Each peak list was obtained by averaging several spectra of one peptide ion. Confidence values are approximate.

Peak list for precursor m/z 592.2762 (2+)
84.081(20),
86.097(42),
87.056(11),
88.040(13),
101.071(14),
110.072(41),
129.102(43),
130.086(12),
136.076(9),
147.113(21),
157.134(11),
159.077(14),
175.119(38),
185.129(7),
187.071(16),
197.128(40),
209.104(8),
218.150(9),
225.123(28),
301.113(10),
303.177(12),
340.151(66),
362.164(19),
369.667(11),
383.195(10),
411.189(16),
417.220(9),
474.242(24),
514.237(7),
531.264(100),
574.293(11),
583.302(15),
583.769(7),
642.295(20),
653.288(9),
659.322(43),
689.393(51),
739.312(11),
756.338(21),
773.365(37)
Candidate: Q[-17.0265]IDANQGGNQR 0.99
Calculated monoisotopic mass: 1182.5378 Da | Backbone bonds with an ion: 9 of 10 | Species: Escherichia coli | Residues the ladder does not order: Q1-I2
Peak labels:
m/z 175.119: y(1)
m/z 303.177: y(2)
m/z 417.220: y(3)
m/z 474.242: y(4)
m/z 531.264: y(5)
m/z 659.322: y(6)
m/z 773.365: y(7)
m/z 225.123: b(2)
m/z 340.151: b(3)
m/z 411.189: b(4)
m/z 653.288: b(6)
m/z 514.237: y(5)-NH3
m/z 642.295: y(6)-NH3
m/z 756.338: y(7)-NH3
m/z 197.128: a(2)
m/z 383.195: a(4)
m/z 583.769: parent-NH3++
m/z 159.077: int DA-CO
m/z 187.071: int DA
m/z 301.113: int DAN
m/z 86.097: immonium L/I
m/z 87.056: immonium N
m/z 88.040: immonium D
m/z 101.071: immonium Q

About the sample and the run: The biological material was derived from Escherichia coli. Spectra were acquired by HCD fragmentation.